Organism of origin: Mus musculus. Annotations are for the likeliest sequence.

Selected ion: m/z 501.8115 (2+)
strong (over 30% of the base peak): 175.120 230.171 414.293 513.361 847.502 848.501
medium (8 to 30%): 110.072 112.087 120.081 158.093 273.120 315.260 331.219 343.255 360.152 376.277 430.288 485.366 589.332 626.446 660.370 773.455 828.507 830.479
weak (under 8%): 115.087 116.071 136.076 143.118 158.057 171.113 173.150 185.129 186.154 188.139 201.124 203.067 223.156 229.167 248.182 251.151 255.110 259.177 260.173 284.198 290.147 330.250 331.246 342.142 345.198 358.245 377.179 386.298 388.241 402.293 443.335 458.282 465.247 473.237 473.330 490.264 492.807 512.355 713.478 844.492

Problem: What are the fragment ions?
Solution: 175.120 [y1], 290.147 [y2], 490.264 [y4], 589.332 [y5], 660.370 [y6], 343.255 [b1], 414.293 [b2], 513.361 [b3], 713.478 [b5], 828.507 [b6], 158.093 [y1-17], 273.120 [y2-17], 473.237 [y4-17], 315.260 [a1], 386.298 [a2], 485.366 [a3], 492.807 [precursor-18^2], 143.118 [internal AV-28], 171.113 [internal AV], 201.124 [internal VT], 112.087 [R-17 immonium], 230.171 [intact tag]

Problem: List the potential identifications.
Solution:
1. [+229.1629]-LAVTVN[+0.9840]R (prob. 99%)

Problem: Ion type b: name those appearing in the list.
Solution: b1, b2, b3, b5 and b6.

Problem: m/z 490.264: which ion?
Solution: The peak at m/z 490.264 comes from y4, that is, the last 4 residues (TVNR), charge 1+.